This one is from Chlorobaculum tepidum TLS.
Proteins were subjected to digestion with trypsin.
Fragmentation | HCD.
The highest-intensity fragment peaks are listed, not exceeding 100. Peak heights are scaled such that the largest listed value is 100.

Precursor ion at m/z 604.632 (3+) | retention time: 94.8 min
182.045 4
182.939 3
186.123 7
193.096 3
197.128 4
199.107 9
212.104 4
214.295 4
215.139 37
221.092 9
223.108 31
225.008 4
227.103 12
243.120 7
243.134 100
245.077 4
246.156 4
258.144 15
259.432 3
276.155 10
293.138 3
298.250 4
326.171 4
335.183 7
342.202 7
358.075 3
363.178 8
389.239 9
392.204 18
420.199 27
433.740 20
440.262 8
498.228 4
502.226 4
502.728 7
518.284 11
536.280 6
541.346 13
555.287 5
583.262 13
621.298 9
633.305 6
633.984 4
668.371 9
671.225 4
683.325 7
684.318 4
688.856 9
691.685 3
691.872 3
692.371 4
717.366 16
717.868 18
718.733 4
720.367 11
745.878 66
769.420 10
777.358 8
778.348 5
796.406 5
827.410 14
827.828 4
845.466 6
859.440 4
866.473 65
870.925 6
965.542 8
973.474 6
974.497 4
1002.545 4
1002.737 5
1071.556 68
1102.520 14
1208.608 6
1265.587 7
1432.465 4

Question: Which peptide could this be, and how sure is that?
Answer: ASYGGPAHPEVIDEIEK, 99%

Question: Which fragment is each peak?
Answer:
ion	m/z
y2	276.155
y3	389.239
y4	518.284
y5	633.305
y7	845.466
y8	974.497
y9	1071.556
y9^2	536.280
y10	1208.608
y12^2	688.856
y13^2	717.366
y14^2	745.878
y15^2	827.410
y16^2	870.925
y2-H2O	258.144
internal-GGP	212.104
internal-PEV	326.171
internal-EVI	342.202
internal-GPAH	363.178
internal-PEVIDE	683.325
y13^2 iso1	717.868

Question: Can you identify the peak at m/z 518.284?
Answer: That peak, m/z 518.284, is y4: the last 4 residues (EIEK), charge 1+.